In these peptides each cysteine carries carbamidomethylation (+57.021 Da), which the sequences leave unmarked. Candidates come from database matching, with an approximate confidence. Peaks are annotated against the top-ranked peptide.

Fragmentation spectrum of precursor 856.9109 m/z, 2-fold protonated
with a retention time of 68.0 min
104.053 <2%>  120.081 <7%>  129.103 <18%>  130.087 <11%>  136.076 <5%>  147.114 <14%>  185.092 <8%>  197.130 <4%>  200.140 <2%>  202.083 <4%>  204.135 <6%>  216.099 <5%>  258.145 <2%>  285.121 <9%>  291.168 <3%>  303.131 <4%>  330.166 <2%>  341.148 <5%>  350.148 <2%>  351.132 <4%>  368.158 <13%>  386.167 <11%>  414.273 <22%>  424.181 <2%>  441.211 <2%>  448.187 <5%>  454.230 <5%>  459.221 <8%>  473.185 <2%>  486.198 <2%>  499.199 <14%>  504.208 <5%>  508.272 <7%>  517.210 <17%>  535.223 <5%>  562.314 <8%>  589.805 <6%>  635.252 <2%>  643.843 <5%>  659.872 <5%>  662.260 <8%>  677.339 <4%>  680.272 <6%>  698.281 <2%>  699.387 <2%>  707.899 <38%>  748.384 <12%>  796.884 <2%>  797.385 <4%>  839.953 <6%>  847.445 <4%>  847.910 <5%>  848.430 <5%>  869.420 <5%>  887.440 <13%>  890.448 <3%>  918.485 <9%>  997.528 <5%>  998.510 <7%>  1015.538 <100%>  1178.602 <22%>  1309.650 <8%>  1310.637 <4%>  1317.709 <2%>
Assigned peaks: 147.11 is y1+ | 562.31 is y4+ | 677.34 is y5+ | 748.38 is y6+ | 918.49 is y8+ | 1015.54 is y9+ | 508.27 is y9++ | 1178.60 is y10+ | 589.81 is y10++ | 1309.65 is y11+ | 202.08 is b3+ | 303.13 is b4+ | 535.22 is b6+ | 698.28 is b7+ | 129.10 is y1-H2O+ | 130.09 is y1-NH3+ | 258.15 is y2-NH3+ | 997.53 is y9-H2O+ | 998.51 is y9-NH3+ | 285.12 is b4-H2O+ | 386.17 is b5-H2O+ | 517.21 is b6-H2O+ | 680.27 is b7-H2O+ | 847.91 is precursor-H2O++ | 216.10 is int GGT | 454.23 is int PGIAD | 104.05 is immonium M | 136.08 is immonium Y
Putative peptide: SGGTTMYPGIADRMQK
Match confidence: firm, 99%
Molecular formula: C71H117N21O24S2
Calculated monoisotopic mass: 1711.8022 Da
Precursor error: +3.0 ppm

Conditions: The sample material stems from Homo sapiens. Conditions of this sample: method: Q Exactive, LC-MS/MS. Fragmented by HCD.